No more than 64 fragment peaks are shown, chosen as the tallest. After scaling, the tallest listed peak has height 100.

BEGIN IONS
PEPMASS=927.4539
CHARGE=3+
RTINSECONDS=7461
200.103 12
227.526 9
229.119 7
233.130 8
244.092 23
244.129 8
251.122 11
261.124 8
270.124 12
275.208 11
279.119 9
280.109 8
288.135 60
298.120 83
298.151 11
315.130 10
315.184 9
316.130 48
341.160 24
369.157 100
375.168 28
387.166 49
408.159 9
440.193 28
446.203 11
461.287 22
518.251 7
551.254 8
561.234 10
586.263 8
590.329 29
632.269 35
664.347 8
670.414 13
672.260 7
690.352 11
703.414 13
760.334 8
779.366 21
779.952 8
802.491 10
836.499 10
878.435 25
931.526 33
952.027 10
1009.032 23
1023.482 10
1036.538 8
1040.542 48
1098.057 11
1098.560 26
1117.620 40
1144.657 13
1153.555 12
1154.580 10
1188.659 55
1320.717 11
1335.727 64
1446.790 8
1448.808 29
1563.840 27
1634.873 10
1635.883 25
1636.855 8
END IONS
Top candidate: EWAAQDPYNAADLFASVEVIEWKK (confident)
Mods: none | Elemental formula: C129H186N30O39 | Calculated mass: 2779.3493 Da | Cleavages seen: 16 of 23 | Protein: YCII-related protein (Pden_2000, A1B3J8) | Residues: 65-88 | Neutral mass: 2779.340 Da | Residues whose order the peaks leave open: E1-W2, A4-Q5, P7-A10, S16-V17
Explained peaks: 275.21: y2 +KK, 461.29: y3 +W, 590.33: y4 +E, 703.41: y5 +I, 802.49: y6 +V, 931.53: y7 +E, 1117.62: y9 +SV, 1188.66: y10 +A, 1335.73: y11 +F, 1448.81: y12 +L, 1563.84: y13 +D, 1634.87: y14 +A, 1040.54: y18^2+, 1098.06: y19^2+ +D, 316.13: b2 +EW, 387.17: b3 +A, 586.26: b5 +AQ, 1153.56: y20-NH3^2+, 298.12: b2-H2O, 369.16: b3-H2O, 440.19: b4-H2O, 288.14: a2, 200.10: int. AQ, 229.12: int. DL, 233.13: int. PY-CO, 244.09: int. QD, 261.12: int. PY, 315.13: int. AQD, 315.18: int. WK, 375.17: int. PYN, 446.20: int. PYNA, 632.27: int. PYNAAD, 1098.56: y19^2+ 13C

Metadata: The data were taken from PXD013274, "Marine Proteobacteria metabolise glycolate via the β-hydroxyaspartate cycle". Organism: Paracoccus denitrificans PD1222. Sample conditions: strain: PD1222; material: cells; time: mid-exponential phase; extract: SDS lysate, tryptic peptides (SP3). Proteins were subjected to digestion with trypsin. The instrument in this experiment was Q Exactive.